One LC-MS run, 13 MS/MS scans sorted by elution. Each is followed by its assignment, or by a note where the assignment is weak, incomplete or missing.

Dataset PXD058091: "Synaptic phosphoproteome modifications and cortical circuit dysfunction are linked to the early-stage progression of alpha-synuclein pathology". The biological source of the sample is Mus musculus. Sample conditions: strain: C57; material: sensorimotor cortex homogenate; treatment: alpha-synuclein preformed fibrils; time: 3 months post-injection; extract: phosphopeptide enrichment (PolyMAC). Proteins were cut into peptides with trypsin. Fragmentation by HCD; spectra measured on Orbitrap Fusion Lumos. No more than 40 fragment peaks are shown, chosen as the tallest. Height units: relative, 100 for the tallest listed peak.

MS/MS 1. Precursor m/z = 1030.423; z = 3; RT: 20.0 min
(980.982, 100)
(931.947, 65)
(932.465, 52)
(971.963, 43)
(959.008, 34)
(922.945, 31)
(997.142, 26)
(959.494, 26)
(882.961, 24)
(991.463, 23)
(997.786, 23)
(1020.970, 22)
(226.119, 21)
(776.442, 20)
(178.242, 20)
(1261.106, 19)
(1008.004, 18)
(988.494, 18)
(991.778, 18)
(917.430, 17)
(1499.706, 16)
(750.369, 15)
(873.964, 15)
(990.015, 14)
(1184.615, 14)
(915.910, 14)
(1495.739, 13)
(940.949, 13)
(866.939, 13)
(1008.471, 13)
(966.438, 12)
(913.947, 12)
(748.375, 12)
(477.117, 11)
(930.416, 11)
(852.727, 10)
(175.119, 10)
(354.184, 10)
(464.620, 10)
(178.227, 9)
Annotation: -
Ranked matches: no confident match

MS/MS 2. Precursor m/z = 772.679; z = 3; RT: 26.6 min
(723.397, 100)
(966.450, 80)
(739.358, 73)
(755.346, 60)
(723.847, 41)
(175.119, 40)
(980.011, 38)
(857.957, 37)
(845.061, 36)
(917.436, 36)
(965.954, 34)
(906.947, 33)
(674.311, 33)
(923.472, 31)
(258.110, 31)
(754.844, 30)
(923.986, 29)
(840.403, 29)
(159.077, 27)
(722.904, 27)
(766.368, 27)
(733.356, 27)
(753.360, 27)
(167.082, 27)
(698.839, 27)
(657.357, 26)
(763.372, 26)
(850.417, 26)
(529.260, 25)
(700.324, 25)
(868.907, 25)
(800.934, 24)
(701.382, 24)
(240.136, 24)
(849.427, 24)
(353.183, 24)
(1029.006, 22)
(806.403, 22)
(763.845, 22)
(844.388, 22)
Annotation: -
Ranked matches: unassigned

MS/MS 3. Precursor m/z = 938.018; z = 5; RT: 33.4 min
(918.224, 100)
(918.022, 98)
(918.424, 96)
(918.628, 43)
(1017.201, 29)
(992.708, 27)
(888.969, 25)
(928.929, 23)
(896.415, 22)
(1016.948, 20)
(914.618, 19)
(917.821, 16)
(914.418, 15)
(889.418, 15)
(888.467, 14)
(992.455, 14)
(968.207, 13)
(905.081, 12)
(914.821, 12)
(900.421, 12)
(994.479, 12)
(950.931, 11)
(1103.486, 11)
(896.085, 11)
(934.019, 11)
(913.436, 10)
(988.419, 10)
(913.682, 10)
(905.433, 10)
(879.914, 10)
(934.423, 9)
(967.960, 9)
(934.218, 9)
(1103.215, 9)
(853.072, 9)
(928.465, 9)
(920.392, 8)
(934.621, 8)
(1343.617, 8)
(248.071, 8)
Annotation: -
Ranked matches: unassigned

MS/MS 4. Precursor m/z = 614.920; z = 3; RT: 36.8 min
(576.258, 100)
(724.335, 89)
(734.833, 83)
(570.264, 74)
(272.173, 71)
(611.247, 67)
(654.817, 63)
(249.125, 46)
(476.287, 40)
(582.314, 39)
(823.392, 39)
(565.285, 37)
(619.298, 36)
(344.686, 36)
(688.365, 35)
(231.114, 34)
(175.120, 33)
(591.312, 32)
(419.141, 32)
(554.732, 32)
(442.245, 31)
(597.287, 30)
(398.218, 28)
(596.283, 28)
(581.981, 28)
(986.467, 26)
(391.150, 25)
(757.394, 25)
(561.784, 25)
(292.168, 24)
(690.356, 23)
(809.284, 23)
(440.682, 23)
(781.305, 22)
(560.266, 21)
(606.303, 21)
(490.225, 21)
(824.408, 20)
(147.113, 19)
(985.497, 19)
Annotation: {"175.120": "y1 +R", "476.287": "y4 +TSL", "591.312": "y5 +D", "688.365": "y6 +P", "344.686": "y6++", "757.394": "y7-H3PO4", "985.497": "y9-H3PO4", "561.784": "y10-H3PO4++", "619.298": "y11-H3PO4++", "654.817": "y12-H3PO4++", "734.833": "y13-H3PO4++", "419.141": "b3-H2O", "249.125": "a2"}
Ranked matches:
1. EFC[Carbamidomethyl]ADHDIS[Phospho]PDTSLR: 0.99

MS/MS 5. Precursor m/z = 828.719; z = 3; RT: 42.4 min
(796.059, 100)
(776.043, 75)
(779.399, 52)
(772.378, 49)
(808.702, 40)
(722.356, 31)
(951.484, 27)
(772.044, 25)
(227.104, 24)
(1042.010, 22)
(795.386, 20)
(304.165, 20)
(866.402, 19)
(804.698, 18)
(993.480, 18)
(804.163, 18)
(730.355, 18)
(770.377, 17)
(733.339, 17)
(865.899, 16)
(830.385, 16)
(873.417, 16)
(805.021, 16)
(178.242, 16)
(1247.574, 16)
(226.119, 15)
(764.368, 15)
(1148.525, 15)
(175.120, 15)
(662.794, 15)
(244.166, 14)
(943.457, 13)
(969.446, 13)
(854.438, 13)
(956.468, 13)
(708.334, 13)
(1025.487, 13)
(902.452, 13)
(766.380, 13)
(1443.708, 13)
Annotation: {"175.120": "y1 +R", "304.165": "y2 +E", "1148.525": "y9", "1247.574": "y10 +V", "1443.708": "y12 +PV", "722.356": "y12++", "733.339": "b13++", "770.377": "y13-NH3++", "830.385": "b8-H3PO4", "943.457": "b9-H3PO4", "1042.010": "b19-H3PO4++", "796.059": "precursor-H3PO4+++"}
Ranked matches:
1. ARYPSGS[Phospho]EIPVVEDEEKVDER: 0.45
2. ARYPS[Phospho]GSEIPVVEDEEKVDER: 0.45
These differ only in where the modification sits.

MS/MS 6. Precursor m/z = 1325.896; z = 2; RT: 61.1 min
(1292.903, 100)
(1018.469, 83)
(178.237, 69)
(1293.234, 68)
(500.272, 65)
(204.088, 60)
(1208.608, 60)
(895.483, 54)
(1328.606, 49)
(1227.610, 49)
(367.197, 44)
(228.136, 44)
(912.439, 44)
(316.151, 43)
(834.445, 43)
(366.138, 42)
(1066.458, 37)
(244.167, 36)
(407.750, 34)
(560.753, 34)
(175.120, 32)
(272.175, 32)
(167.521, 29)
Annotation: -
Ranked matches: none found

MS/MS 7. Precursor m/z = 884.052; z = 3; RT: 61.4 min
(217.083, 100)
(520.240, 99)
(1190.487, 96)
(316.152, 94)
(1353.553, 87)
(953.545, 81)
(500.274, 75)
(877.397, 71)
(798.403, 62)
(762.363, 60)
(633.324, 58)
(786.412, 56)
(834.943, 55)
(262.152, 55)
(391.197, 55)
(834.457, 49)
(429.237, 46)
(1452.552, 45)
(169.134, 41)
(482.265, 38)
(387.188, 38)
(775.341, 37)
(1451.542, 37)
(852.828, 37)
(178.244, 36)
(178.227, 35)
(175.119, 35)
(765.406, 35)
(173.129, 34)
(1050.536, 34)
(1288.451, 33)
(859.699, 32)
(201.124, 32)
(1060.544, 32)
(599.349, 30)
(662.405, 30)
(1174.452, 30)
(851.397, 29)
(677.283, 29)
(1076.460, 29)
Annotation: -
Ranked matches: unassigned

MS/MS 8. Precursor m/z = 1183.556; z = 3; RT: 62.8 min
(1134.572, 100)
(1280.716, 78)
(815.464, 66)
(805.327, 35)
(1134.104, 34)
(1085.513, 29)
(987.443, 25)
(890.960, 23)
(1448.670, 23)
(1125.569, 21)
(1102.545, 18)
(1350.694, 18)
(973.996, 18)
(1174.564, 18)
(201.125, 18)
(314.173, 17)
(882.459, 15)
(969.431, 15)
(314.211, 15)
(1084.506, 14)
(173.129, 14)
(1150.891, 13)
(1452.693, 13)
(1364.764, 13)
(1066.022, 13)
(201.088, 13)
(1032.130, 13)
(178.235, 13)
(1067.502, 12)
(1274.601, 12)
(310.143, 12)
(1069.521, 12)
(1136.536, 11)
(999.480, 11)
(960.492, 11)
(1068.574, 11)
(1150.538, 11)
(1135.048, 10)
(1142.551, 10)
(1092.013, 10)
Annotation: -
Ranked matches: not identified

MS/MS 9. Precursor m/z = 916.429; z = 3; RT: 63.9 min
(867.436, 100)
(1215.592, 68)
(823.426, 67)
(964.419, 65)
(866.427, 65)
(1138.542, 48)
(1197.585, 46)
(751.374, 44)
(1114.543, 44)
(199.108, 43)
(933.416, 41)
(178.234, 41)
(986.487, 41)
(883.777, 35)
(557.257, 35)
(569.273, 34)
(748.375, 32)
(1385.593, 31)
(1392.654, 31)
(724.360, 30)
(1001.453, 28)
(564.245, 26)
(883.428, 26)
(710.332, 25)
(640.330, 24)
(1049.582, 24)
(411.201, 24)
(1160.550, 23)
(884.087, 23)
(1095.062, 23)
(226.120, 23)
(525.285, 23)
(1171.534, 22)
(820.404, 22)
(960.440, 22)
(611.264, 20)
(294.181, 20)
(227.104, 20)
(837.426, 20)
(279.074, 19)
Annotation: {"564.245": "y5", "964.419": "y9", "724.360": "b7", "823.426": "b8 +V", "986.487": "b9 +Y", "1114.543": "b10 +Q", "1215.592": "b11 +T", "199.108": "y2-H3PO4", "279.074": "y2-H2O", "640.330": "y7-H3PO4", "866.427": "y9-H3PO4", "1197.585": "b11-H2O", "883.777": "precursor-H3PO4+++", "226.120": "internal-PGA", "227.104": "internal-PE", "411.201": "internal-PGAGQ"}
Ranked matches:
1. LPPTEGEVYQTPGAGQGTPESSGPLT[Phospho]P: 0.85
2. other: 0.15

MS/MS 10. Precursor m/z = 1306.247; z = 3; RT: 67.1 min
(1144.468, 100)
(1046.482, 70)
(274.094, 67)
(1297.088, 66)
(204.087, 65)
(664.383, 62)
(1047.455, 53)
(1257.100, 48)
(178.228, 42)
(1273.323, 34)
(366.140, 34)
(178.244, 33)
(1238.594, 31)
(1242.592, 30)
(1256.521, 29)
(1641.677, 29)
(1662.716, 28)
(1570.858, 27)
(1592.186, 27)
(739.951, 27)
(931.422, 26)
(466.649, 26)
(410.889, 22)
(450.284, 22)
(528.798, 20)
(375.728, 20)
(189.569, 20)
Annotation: -
Ranked matches: no reliable match

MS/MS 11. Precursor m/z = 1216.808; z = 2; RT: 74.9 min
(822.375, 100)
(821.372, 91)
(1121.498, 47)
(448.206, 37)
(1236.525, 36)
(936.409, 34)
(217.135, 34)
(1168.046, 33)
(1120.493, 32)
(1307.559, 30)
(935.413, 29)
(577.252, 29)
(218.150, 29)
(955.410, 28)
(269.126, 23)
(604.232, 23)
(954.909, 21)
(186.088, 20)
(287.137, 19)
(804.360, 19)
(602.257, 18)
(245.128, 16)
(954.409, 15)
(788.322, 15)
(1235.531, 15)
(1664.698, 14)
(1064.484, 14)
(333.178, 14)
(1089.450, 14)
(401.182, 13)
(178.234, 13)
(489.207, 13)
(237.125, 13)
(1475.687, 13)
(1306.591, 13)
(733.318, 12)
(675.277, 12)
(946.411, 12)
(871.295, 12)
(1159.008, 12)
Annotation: -
Ranked matches: not identified

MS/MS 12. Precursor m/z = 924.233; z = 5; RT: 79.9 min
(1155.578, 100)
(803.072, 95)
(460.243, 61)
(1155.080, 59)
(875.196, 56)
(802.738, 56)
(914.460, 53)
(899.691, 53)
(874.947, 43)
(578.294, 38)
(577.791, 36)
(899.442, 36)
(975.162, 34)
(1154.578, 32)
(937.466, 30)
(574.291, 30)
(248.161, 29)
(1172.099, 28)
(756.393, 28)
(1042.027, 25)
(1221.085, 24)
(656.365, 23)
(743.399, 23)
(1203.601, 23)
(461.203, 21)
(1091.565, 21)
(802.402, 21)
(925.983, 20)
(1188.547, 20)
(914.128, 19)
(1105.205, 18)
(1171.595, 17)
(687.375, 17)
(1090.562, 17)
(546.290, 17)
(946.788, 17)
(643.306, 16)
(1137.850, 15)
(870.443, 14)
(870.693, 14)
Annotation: -
Ranked matches: none found

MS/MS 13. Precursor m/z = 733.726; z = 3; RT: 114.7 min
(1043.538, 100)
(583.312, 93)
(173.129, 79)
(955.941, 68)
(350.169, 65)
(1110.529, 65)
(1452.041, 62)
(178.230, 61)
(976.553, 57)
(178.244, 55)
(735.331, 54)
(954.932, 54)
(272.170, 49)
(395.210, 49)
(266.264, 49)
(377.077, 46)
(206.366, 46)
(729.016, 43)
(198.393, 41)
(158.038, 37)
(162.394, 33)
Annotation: -
Ranked matches: no confident match